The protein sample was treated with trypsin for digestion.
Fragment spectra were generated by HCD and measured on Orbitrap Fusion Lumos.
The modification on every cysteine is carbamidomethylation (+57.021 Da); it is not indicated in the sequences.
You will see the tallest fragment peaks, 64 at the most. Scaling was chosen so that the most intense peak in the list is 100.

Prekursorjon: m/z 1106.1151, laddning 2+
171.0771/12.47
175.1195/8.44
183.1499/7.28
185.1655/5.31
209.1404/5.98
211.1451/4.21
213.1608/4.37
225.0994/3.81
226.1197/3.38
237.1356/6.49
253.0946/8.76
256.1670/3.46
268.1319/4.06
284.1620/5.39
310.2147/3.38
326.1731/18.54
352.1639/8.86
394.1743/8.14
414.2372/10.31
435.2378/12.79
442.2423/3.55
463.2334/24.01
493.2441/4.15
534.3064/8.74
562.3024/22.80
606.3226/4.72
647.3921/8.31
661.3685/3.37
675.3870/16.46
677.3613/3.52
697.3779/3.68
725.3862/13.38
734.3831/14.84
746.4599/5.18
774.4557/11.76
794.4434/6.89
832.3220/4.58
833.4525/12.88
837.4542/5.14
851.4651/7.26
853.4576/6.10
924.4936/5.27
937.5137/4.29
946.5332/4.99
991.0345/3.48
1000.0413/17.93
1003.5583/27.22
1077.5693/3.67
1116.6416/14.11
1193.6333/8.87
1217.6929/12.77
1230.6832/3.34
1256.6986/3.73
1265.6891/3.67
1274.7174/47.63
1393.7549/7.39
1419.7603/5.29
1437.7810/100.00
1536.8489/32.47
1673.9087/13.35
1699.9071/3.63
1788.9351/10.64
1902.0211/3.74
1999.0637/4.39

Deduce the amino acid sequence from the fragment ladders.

Precursor: m/z 1106.1151; charge: 2+; neutral mass: 2210.216 Da.

y-ion ladder, read starting at the C-terminus, from H2O plus a proton (19.018):
y1 175.1195: +156.1017 = R
y? 606.3226: +431.2031 = residues left unassigned
y? 677.3613: +71.0387 = A
y? 734.3831: +57.0218 = G
y? 833.4525: +99.0694 = V
y? 946.5332: +113.0807 = L/I
y? 1003.5583: +57.0251 = G
y? 1116.6416: +113.0833 = L/I
y? 1217.6929: +101.0513 = T
y? 1274.7174: +57.0245 = G
y? 1437.7810: +163.0636 = Y
y? 1536.8489: +99.0679 = V
y? 1673.9087: +137.0598 = H
y? 1788.9351: +115.0264 = D
y? 1902.0211: +113.0860 = L/I
y? 1999.0637: +97.0426 = P
Last y -> MH+ (whole peptide): 212.16 = possibly L/I + V

b-ion ladder, read starting at the N-terminus, from a single proton (1.007):
b2 213.1608: +212.1535 = possibly L/I + V
b3 310.2147: +97.0539 = P
b? 675.3870: +365.1723 = residues left unassigned
b? 774.4557: +99.0687 = V
b? 937.5137: +163.0580 = Y
b? 1265.6891: +328.1754 = residues left unassigned

These steps get as far as [212.1535]PLDHVYGTLGLVGA[431.2031]R, leaving the gaps open. I and L are not distinguished.

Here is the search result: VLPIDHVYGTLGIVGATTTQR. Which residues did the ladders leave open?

212.1535: VL, 212.152 by calculation
431.2031: TTTQ, 431.202 by calculation
The whole peptide comes to 2210.206 Da, against 2210.216 measured.

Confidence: firm, 99%
Identified fragments: 175.1195 is y1, 183.1499 is int. LP-CO, 185.1655 is a2, 209.1404 is int. HV-CO, 211.1451 is int. LP, 213.1608 is b2, 225.0994 is int. DH-CO, 237.1356 is int. HV, 253.0946 is int. DH, 310.2147 is b3, 326.1731 is int. PID, 352.1639 is int. DHV, 463.2334 is int. PIDH, 562.3024 is int. PIDHV, 606.3226 is y5, 647.3921 is a6, 675.3870 is b6, 677.3613 is y6, 734.3831 is y7, 746.4599 is a7, 774.4557 is b7, 833.4525 is y8, 837.4542 is y16++, 937.5137 is b8, 946.5332 is y9, 991.0345 is y19-H2O++, 1000.0413 is y19++, 1003.5583 is y10, 1077.5693 is b10-H2O, 1116.6416 is y11, 1217.6929 is y12, 1256.6986 is y13-H2O, 1265.6891 is b12, 1274.7174 is y13, 1419.7603 is y14-H2O, 1437.7810 is y14, 1536.8489 is y15, 1673.9087 is y16, 1788.9351 is y17, 1902.0211 is y18, 1999.0637 is y19